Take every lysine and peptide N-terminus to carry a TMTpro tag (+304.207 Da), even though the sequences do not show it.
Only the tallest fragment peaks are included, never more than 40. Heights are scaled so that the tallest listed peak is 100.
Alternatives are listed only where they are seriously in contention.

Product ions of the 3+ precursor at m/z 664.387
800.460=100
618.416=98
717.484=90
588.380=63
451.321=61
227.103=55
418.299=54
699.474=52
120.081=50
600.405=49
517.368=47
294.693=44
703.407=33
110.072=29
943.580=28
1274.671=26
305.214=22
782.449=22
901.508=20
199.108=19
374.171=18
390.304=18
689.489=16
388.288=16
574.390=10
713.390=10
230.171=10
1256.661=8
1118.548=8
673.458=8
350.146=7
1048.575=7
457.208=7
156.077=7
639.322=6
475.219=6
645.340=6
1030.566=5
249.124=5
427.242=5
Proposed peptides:
#1 IVTVPEFTPDHK	99%
Modified residues: only the fixed ones; Monoisotopic mass: 1990.1385 Da; Backbone bonds with an ion: 10 of 11; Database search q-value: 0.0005; Source protein: Isoform 6 of Titin (TTN, Q8WZ42-6); Protein's organism: Homo sapiens
Fragment annotation: [(451.321, "y1"), (588.380, "y2"), (294.693, "y2^2"), (703.407, "y3"), (800.460, "y4"), (901.508, "y5"), (1048.575, "y6"), (1274.671, "y8"), (418.299, "b1"), (517.368, "b2"), (618.416, "b3"), (717.484, "b4"), (943.580, "b6"), (782.449, "y4-18"), (1030.566, "y6-18"), (1256.661, "y8-18"), (600.405, "b3-18"), (699.474, "b4-18"), (390.304, "a1"), (689.489, "a4"), (199.108, "int TP"), (227.103, "int PE"), (249.124, "int FT"), (350.146, "int PDH"), (374.171, "int PEF"), (475.219, "int PEFT"), (110.072, "H immonium"), (120.081, "F immonium"), (305.214, "tag ion")]

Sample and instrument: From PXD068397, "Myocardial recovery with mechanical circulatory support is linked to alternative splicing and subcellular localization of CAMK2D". Species: Homo sapiens. Proteolysis was carried out with trypsin. The mass spectrometer was Q Exactive HF-X. These are deconvoluted peaks, so an ion of higher charge, the precursor included, can appear at its 1+ m/z.